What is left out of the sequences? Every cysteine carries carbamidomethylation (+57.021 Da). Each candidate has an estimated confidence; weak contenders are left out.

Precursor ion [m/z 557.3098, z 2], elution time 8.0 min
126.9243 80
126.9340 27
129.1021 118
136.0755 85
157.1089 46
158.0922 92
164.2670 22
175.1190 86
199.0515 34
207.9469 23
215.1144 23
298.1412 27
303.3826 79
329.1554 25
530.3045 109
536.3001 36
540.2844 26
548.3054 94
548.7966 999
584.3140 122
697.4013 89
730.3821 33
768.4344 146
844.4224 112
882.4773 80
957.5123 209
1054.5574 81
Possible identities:
1. RLNAELANGR (confident)
Modifications: none | Elemental formula: C45H80N18O15 | Theoretical neutral mass: 1112.6051 Da | Mass error: -0.0 ppm | Share of listed intensity explained: 78% | Cleavages seen: 8 of 9 | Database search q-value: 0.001 | Observed mass: 1112.605 Da
Peak identities: 157.1089 [y1-H2O]; 158.0922 [y1-NH3]; 175.1190 [y1]; 215.1144 [y2-NH3]; 329.1554 [y3-NH3]; 530.3045 [y5]; 548.3054 [p-H2O^2]; 548.7966 [p-NH3^2]; 584.3140 [b5]; 697.4013 [b6]; 730.3821 [y7]; 768.4344 [b7]; 844.4224 [y8]; 882.4773 [b8]; 957.5123 [y9]

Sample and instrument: The sample was digested using trypsin. The method of fragmentation was HCD.